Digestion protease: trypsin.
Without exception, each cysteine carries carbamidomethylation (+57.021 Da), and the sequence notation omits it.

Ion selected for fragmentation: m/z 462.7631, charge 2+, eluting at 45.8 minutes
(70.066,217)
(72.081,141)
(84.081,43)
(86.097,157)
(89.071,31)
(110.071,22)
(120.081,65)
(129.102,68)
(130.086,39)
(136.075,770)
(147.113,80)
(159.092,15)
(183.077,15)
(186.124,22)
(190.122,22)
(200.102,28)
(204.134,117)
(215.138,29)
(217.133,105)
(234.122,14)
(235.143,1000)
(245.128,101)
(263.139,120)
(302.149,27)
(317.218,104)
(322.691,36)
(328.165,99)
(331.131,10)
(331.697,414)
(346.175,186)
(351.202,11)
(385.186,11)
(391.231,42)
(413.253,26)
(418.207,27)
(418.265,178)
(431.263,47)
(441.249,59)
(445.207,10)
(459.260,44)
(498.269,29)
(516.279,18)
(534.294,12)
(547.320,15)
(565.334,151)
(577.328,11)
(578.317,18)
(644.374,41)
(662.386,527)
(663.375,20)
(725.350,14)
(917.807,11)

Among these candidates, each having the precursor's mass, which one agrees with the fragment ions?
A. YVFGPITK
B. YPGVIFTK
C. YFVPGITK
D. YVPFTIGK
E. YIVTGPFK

YVPFTIGK, candidate D. Match counts for b and y ions: 4 for A, 1 for B, 2 for C, 8 for D and 3 for E.

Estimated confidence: 99%
What each peak is: 147.11 is y1; 204.13 is y2; 317.22 is y3; 418.27 is y4; 565.33 is y5; 662.39 is y6; 331.70 is y6 2+; 263.14 is b2; 129.10 is y1-H2O; 130.09 is y1-NH3; 186.12 is y2-H2O; 547.32 is y5-H2O; 644.37 is y6-H2O; 322.69 is y6-H2O 2+; 245.13 is b2-H2O; 235.14 is a2; 215.14 is internal TI; 328.17 is internal PFT-H2O; 346.18 is internal PFT; 459.26 is internal PFTI; 516.28 is internal PFTIG; 70.07 is Imm-P; 72.08 is Imm-V; 84.08 is Imm-K-NH3; 86.10 is Imm-L/I; 120.08 is Imm-F; 136.08 is Imm-Y